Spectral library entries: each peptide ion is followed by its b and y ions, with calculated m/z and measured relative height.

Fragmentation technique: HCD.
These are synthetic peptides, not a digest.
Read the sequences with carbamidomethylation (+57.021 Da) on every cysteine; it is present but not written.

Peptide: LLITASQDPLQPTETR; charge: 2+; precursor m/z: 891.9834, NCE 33
175.1190 = 46 y1 / 227.1754 = 404 b2 /
276.1666 = 135 y2 / 340.2595 = 65 b3 /
405.2092 = 28 y3 / 441.3072 = 66 b4 /
471.2562 = 16 y8^2 / 506.2569 = 15 y4 /
512.3442 = 42 b5 / 599.3763 = 16 b6 /
603.3097 = 833 y5 / 722.3574 = 8 y13^2 /
727.4349 = 16 b7 / 731.3682 = 103 y6 /
842.4618 = 51 b8 / 844.4523 = 29 y7 /
941.5051 = 1000 y8 / 1052.5986 = 8 b10 /
1056.5320 = 233 y9 / 1180.6572 = 12 b11 /
1184.5906 = 109 y10 / 1271.6227 = 307 y11 /
1342.6598 = 162 y12 / 1443.7074 = 187 y13 /
1556.7915 = 42 y14

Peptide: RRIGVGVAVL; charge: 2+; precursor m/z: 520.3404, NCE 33
132.1019 = 105 y1 / 231.1703 = 241 y2 /
291.6954 = 25 b5^2 / 302.2074 = 18 y3 /
313.2095 = 46 b2 / 320.2061 = 74 b6^2 /
369.7403 = 191 b7^2 / 405.2589 = 1000 b8^2 /
454.7931 = 789 b9^2 / 639.4049 = 37 b6 /
738.4733 = 62 b7 / 809.5104 = 295 b8 /
883.5724 = 45 y9 / 908.5789 = 49 b9

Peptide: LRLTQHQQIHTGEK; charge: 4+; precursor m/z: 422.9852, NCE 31
147.1128 = 441 y1 / 217.6159 = 52 y4^2 /
242.6657 = 69 b4^2 / 270.1924 = 122 b2 /
276.1554 = 110 y2 / 286.1454 = 116 y5^2 /
333.1768 = 407 y3 / 342.6874 = 33 y6^2 /
359.8527 = 118 y9^3 / 375.2245 = 156 b6^2 /
383.2765 = 70 b3 / 419.2388 = 245 b10^3 /
434.2245 = 763 y4 / 436.2215 = 48 y11^3 /
439.2538 = 495 b7^2 / 452.9214 = 86 b11^3 /
470.7460 = 27 y8^2 / 471.9285 = 114 b12^3 /
484.3242 = 241 b4 / 503.2831 = 1000 b8^2 /
514.9427 = 287 b13^3 / 539.2755 = 290 y9^2 /
559.8251 = 293 b9^2 / 571.2834 = 269 y5 /
603.3047 = 25 y10^2 / 612.3828 = 659 b5 /
628.3546 = 92 b10^2 / 707.3891 = 36 b12^2 /
749.4417 = 185 b6 / 877.5002 = 49 b7 /
1005.5588 = 31 b8 / 1118.6429 = 45 b9

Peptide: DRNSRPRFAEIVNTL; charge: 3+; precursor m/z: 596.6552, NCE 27
132.1019 = 926 y1 / 233.1496 = 859 y2 /
315.1593 = 191 b5^2 / 347.1925 = 133 y3 /
615.3104 = 261 b10^2 / 671.8524 = 334 b11^2 /
721.3866 = 534 b12^2 / 778.4080 = 1000 b13^2

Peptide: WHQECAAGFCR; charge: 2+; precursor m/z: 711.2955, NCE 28
175.1190 = 36 y1 / 324.1455 = 861 b2 /
335.1496 = 33 y2 / 452.2041 = 188 b3 /
482.2180 = 9 y3 / 539.2395 = 102 y4 /
549.7264 = 8 y9^2 / 581.2466 = 62 b4 /
610.2766 = 79 y5 / 618.2559 = 780 y10^2 /
624.2397 = 6 b10^2 / 681.3137 = 84 y6 /
741.2773 = 25 b5 / 812.3145 = 28 b6 /
841.3444 = 193 y7 / 883.3516 = 46 b7 /
940.3730 = 10 b8 / 970.3870 = 384 y8 /
1087.4414 = 12 b9 / 1098.4456 = 1000 y9 /
1235.5044 = 25 y10 / 1247.4720 = 10 b10

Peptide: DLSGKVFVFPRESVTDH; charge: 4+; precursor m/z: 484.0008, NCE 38
156.0768 = 1000 y1 / 229.1183 = 95 b2 /
271.1037 = 171 y2 / 314.1543 = 4 y8^3 /
316.1503 = 9 b3 / 372.1514 = 82 y3 /
470.7278 = 147 y8^2 / 471.2198 = 73 y4 /
501.2667 = 16 b5 / 520.9438 = 10 y13^3 /
539.9510 = 6 y14^3 / 544.2620 = 153 y9^2 /
558.2518 = 11 y5 / 568.9617 = 13 y15^3 /
593.7962 = 84 y10^2 / 600.3351 = 32 b6 /
667.3304 = 148 y11^2 / 687.2944 = 10 y6 /
688.3721 = 18 b12^2 / 716.8646 = 66 y12^2 /
747.4036 = 19 b7 / 846.4720 = 7 b8 /
940.4483 = 76 y8 / 1087.5167 = 51 y9 /
1186.5851 = 28 y10 / 1333.6536 = 8 y11

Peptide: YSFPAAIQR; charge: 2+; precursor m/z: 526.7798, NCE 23
175.1190 = 11 y1 / 251.1026 = 149 b2 /
279.6715 = 1 y5^2 / 303.1775 = 22 y2 /
328.1979 = 343 y6^2 / 398.1711 = 47 b3 /
401.7321 = 570 y7^2 / 416.2616 = 28 y3 /
445.2481 = 6 y8^2 / 487.2987 = 39 y4 /
495.2238 = 9 b4 / 558.3358 = 73 y5 /
566.2609 = 7 b5 / 637.2980 = 5 b6 /
655.3886 = 1000 y6 / 750.3821 = 4 b7 /
802.4570 = 161 y7 / 878.4407 = 2 b8 /
889.4890 = 87 y8